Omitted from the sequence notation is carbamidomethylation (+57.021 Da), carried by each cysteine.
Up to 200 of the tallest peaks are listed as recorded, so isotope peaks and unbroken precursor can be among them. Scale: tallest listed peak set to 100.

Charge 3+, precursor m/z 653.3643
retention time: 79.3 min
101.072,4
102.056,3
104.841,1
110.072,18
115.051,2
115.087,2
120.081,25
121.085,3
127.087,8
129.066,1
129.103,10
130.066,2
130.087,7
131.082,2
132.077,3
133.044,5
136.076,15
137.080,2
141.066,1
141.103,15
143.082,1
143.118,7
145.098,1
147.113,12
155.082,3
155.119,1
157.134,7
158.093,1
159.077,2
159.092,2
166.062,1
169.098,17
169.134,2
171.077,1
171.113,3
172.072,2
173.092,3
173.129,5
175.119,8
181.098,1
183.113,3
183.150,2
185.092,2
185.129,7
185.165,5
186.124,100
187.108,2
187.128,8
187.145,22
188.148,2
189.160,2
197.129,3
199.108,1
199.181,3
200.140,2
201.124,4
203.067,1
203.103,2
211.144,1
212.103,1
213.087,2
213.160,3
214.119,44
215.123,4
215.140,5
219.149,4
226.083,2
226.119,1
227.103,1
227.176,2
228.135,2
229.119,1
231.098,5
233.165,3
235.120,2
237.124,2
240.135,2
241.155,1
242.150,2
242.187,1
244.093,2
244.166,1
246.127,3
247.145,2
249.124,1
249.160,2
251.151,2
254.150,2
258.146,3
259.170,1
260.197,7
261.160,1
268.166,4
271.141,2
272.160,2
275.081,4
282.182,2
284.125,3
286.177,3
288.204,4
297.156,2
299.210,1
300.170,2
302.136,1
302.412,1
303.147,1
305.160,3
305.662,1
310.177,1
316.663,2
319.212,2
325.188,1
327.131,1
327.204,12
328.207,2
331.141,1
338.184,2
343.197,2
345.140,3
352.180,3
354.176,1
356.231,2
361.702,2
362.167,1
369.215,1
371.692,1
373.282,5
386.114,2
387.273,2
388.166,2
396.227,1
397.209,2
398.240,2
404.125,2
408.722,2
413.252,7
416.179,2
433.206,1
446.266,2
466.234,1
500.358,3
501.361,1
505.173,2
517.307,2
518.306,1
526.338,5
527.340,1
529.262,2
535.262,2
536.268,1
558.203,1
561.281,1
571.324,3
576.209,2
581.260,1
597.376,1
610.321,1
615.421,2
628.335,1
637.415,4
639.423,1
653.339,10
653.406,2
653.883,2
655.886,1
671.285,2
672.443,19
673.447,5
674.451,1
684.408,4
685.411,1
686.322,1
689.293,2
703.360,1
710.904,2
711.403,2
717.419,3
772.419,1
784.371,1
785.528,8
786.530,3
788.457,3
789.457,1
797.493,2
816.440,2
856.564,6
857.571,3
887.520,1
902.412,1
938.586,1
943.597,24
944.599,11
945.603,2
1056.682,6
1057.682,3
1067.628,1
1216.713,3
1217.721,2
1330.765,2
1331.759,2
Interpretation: NVIATENCISAIGK[GG]ILK, probability 99%
Precursor mass error: +2.3 ppm
Share of listed intensity explained: 60%
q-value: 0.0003
Observed mass: 1957.071 Da
Order not shown by the fragments: N1-V2, T5-E6
Ion assignments:
m/z 186.124: a2
m/z 214.119: b2
m/z 943.597: y8
m/z 187.145: y3^2+
m/z 672.443: y5
m/z 327.204: b3
m/z 147.113: y1
m/z 944.599: y8 isotope
m/z 129.103: y1-18
m/z 785.528: y6
m/z 187.128: a2 isotope
m/z 143.118: internal-IG-28
m/z 157.134: internal-IA-28
m/z 413.252: internal-IGK[GG]
m/z 260.197: y2
m/z 130.087: y1-17
m/z 185.129: internal-IA
m/z 1056.682: y9
m/z 856.564: y7
m/z 526.338: internal-IGK[GG]I
m/z 373.282: y3
m/z 673.447: y5 isotope
m/z 133.044: Imm-C(cam)
m/z 185.165: internal-VI-28
m/z 231.098: internal-TE
m/z 173.129: internal-IS-28
m/z 275.081: internal-NC
m/z 268.166: internal-IAT-18
m/z 201.124: internal-IS
m/z 215.123: b2 isotope
m/z 102.056: Imm-E
m/z 857.571: y7 isotope
m/z 171.113: internal-IG
m/z 155.082: internal-AT-18
m/z 1057.682: y9 isotope
m/z 786.530: y6 isotope
m/z 173.092: internal-AT
m/z 284.125: internal-ATE-18
m/z 345.140: internal-TEN
m/z 1216.713: y10
m/z 183.113: internal-IS-18
m/z 199.181: internal-IL-28
m/z 286.177: internal-IAT
m/z 213.160: internal-VI
m/z 254.150: internal-ISA-18
m/z 816.440: y14^2+
m/z 244.093: internal-EN
m/z 226.083: internal-EN-18
m/z 615.421: y4
m/z 1330.765: y11
m/z 242.150: internal-AIG
m/z 203.103: internal-TE-28
m/z 272.160: internal-ISA
m/z 300.170: internal-GK[GG]
m/z 416.179: internal-ATEN
m/z 505.173: internal-TENC
m/z 398.240: b4
m/z 945.603: y8 2nd isotope
m/z 213.087: internal-TE-18
m/z 131.082: internal-SA-28
m/z 356.231: internal-K[GG]I
m/z 1331.759: y11 isotope
m/z 159.077: internal-SA
m/z 386.114: internal-ENC-18
m/z 1217.721: y10 isotope
m/z 388.166: internal-NCI
m/z 404.125: internal-ENC
m/z 227.176: internal-IL
m/z 328.207: b3 isotope
m/z 310.177: b3-17
m/z 299.210: a3
m/z 527.340: internal-IGK[GG]I isotope
m/z 145.098: internal-AT-28
m/z 610.321: b6-18
m/z 772.419: y13-17^2+
m/z 141.066: internal-SA-18
m/z 327.131: internal-TEN-18
m/z 674.451: y5 2nd isotope
m/z 302.136: internal-ATE
m/z 242.187: y2-18
m/z 902.412: b8
m/z 628.335: b6

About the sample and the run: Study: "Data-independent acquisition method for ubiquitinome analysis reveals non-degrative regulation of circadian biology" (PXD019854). The specimen is from Homo sapiens. The sample: strain: U2OS; material: cells; treatment: MG132 (proteasome inhibitor); dose: 10 µM; time: 4 h; medium: DMEM with 10% fetal bovine serum; extract: diGly (K-ε-GG) antibody enrichment; fraction: pool P2. Peptides were produced with trypsin as the protease. Instrument = Q Exactive; fragmentation = HCD.